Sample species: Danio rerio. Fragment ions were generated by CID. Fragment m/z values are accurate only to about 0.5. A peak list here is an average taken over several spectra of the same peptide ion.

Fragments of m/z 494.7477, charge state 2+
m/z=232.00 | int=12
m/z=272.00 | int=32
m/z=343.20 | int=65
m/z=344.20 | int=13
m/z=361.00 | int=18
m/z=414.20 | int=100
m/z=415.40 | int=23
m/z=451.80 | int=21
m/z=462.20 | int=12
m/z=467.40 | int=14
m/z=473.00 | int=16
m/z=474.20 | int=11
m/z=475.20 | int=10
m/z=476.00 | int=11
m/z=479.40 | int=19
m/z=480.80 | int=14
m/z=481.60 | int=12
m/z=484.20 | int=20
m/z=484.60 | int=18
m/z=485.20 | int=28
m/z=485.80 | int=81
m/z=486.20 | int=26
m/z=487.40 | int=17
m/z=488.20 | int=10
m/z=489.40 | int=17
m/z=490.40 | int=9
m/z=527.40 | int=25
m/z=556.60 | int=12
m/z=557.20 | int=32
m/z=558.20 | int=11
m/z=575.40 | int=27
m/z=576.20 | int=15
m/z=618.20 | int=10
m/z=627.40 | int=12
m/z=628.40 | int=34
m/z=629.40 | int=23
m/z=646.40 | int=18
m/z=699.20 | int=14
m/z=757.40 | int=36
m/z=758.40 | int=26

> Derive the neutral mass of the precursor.
987.481 Da; that is (m/z − 1.00728) times 2.

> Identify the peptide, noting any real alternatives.
AC[Carbamidomethyl]ETIAAPR, firm

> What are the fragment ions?
232.00 -> b2 | 272.00 -> y2 | 343.20 -> y3 | 361.00 -> b3 | 414.20 -> y4 | 415.40 -> y4 M+1 | 462.20 -> b4 | 485.80 -> precursor-H2O^2+ | 527.40 -> y5 | 557.20 -> b5-H2O | 558.20 -> b5-H2O M+1 | 575.40 -> b5 | 628.40 -> y6 | 646.40 -> b6 | 757.40 -> y7

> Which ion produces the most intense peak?
m/z 414.20 represents y4, namely the last 4 residues (AAPR), charge 1+.